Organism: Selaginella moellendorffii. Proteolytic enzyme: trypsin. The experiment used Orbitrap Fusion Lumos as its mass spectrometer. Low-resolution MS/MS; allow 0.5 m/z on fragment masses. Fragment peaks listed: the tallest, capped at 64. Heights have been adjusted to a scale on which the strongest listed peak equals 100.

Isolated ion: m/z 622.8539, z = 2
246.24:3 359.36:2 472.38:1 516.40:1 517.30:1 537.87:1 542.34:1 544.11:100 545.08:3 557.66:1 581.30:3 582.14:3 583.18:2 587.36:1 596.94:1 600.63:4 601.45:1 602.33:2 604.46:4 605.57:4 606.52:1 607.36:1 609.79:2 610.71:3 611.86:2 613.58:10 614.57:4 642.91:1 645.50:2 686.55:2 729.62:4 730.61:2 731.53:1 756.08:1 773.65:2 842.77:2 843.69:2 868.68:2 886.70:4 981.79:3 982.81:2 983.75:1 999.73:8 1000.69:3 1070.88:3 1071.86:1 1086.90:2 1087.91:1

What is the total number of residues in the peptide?
It has 11 residues.

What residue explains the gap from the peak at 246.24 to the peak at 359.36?
Difference 113.12, in line with leucine or isoleucine (L/I) (residue mass 113.08).

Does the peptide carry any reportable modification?
No, there is none to report.

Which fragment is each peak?
246.24 y2; 359.36 y3; 544.11 y9²⁺; 600.63 y5; 601.45 y5 M+1; 613.58 p-H2O²⁺; 645.50 b6; 729.62 y6; 730.61 y6 M+1; 842.77 y7; 843.69 y7 M+1; 886.70 b8; 981.79 b9-H2O; 999.73 b9; 1000.69 b9 M+1; 1070.88 b10; 1071.86 b10 M+1

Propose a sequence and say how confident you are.
- SAPFLEQLLAR (secure, 99%)